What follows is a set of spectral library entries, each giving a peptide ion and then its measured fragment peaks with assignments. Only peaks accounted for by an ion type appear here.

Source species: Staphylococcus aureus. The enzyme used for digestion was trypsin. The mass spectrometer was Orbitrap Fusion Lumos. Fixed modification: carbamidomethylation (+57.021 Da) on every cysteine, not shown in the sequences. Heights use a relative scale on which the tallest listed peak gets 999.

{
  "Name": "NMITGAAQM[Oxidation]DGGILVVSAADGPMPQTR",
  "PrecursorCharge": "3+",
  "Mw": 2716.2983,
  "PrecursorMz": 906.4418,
  "ions": {"175.118": [235, "y1"],"200.102": [134, "int(GAA)"],"228.134": [116, "int(GGI)"],"246.091": [138, "b2"],"359.174": [183, "b3"],"484.249": [102, "y4-NH3"],"501.276": [335, "y4"],"729.368": [194, "y6"],"786.390": [999, "y7"],"901.412": [436, "y8"],"972.468": [373, "y9"],"1043.499": [281, "y10"],"1130.524": [541, "y11"],"1163.489": [236, "b12"],"1229.589": [212, "y12"],"1276.576": [138, "b13"],"1328.636": [164, "y13"]}
}
Reliability: fairly high

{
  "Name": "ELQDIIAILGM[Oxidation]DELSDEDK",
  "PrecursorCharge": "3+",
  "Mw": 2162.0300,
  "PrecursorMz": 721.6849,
  "ions": {"129.102": [53, "y1-H2O"],"143.118": [43, "int(LG-CO)"],"147.112": [55, "y1"],"157.132": [66, "int(IA-CO)"],"171.112": [57, "int(LG)"],"185.128": [90, "int(IA)"],"201.124": [60, "int(LS)"],"205.063": [91, "int(GM[Oxidation])"],"215.139": [182, "a2"],"225.123": [55, "b2-H2O"],"229.118": [86, "int(DI)"],"242.150": [97, "int(LQ)"],"244.092": [130, "int(QD)"],"262.140": [154, "y2"],"298.210": [73, "int(IIA)"],"342.202": [68, "int(DII)"],"353.182": [108, "b3-H2O"],"357.179": [157, "int(LQD)"],"373.173": [59, "y3-H2O"],"391.181": [74, "y3"],"413.240": [113, "int(DIIA)"],"468.208": [378, "b4-H2O"],"486.221": [149, "b4"],"506.211": [144, "y4"],"575.236": [83, "y5-H2O"],"581.293": [282, "b5-H2O"],"593.240": [509, "y5"],"599.300": [169, "b5"],"694.374": [132, "b6-H2O"],"706.326": [353, "y6"],"712.393": [173, "b6"],"783.425": [450, "b7"],"817.354": [108, "y7-H2O"],"835.369": [336, "y7"],"896.513": [115, "b8"],"950.391": [486, "y8"],"1090.450": [999, "y10-CH4SO"],"1154.450": [863, "y10"],"1203.532": [152, "y11-CH4SO"],"1267.530": [318, "y11"]}
}
Reliability: high